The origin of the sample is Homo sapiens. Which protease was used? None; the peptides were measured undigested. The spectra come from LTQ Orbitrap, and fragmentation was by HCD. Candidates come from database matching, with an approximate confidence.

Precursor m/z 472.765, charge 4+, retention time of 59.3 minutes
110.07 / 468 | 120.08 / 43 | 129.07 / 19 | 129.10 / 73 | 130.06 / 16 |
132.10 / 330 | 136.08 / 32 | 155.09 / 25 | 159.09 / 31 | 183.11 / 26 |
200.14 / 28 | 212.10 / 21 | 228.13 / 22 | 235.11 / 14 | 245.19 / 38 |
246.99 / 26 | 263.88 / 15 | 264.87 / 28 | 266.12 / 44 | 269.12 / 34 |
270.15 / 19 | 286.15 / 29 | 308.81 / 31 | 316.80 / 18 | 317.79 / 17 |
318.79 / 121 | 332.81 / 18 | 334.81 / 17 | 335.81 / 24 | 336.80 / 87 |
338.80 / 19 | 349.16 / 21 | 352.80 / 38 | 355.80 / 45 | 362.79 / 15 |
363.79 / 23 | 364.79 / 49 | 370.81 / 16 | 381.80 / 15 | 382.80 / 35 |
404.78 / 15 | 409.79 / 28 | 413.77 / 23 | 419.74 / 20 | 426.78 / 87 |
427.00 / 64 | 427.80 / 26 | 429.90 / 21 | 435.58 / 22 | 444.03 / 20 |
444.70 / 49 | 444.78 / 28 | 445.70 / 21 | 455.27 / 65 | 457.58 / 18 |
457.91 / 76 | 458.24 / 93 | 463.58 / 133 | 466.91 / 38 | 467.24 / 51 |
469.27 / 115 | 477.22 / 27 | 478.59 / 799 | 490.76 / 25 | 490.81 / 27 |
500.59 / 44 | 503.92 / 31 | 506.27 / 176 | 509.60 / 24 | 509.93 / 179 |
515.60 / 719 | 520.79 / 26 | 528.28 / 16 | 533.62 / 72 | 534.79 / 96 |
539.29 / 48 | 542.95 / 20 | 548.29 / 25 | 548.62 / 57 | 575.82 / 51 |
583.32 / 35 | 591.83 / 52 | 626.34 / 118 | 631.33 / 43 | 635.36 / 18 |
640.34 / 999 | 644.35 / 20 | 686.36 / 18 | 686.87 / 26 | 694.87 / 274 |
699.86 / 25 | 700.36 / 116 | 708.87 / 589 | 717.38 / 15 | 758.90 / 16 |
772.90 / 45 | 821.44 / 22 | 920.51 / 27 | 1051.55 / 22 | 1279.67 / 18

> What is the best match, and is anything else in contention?
ERPRLWVMPNHQVLL, very high, 99%

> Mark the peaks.
132.10 (y1); 245.19 (y2); 286.15 (b2); 270.15 (b4^2); 419.74 (b6^2); 469.27 (b7^2); 534.79 (b8^2); 583.32 (b9^2); 1279.67 (b10); 640.34 (b10^2); 708.87 (b11^2); 772.90 (b12^2); 515.60 (b12^3); 548.62 (b13^3); 269.12 (b2-NH3); 635.36 (b5-NH3); 821.44 (b6-NH3); 920.51 (b7-NH3); 1051.55 (b8-NH3); 631.33 (b10-H2O^2); 699.86 (b11-H2O^2); 700.36 (b11-NH3^2); 200.14 (int QV-CO); 212.10 (int PN); 228.13 (int QV); 266.12 (int HQ); 349.16 (int PNH); 477.22 (int PNHQ); 110.07 (H immonium); 159.09 (W immonium)

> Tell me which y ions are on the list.
y1 and y2.

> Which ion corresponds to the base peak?
m/z 640.34 is b10^2: the first 10 residues (ERPRLWVMPN), charge 2+.

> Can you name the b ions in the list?
b2, b4, b6, b7, b8, b9, b10, b11, b12 and b13.

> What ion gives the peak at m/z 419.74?
Ion: b6^2. m/z: 419.74. Corresponds to the first 6 residues (ERPRLW), charge 2+.